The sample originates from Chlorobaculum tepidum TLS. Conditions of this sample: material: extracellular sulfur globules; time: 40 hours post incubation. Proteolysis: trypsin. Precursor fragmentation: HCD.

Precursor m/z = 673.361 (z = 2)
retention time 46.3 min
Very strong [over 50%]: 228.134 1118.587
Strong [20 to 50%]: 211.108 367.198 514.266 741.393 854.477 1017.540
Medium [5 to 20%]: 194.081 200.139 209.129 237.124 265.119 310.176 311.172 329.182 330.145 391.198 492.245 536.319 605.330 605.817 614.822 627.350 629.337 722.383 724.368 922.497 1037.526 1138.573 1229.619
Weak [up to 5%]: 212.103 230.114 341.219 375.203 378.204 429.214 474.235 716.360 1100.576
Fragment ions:
310.176,y_2
367.198,y_3
514.266,y_4
627.350,y_5
741.393,y_6
854.477,y_7
1017.540,y_8
1118.587,y_9
228.134,b_2
329.182,b_3
492.245,b_4
605.330,b_5
724.368,y_6-NH3
1100.576,y_9-H2O
1229.619,y_10-NH3
614.822,y_10-H2O^2+
211.108,b_2-NH3
311.172,b_3-H2O
474.235,b_4-H2O
200.139,a_2
212.103,QT-H2O internal
230.114,QT internal
237.124,TY-CO internal
265.119,TY internal
341.219,LNL internal
375.203,NLF internal
378.204,TYL internal
391.198,YLN internal
First choice: VQTYLNLFGYK - secure, 99%
Mods: none
Formula: C65H96N14O17
Calculated monoisotopic mass: 1344.7078 Da
Backbone bonds with an ion: 8 of 10
Protein: arsenite-transporting ATPase (CT1939, Q8KB52)
Position in protein: 222-232
Order taken from the database: V1-Q2, Y10-K11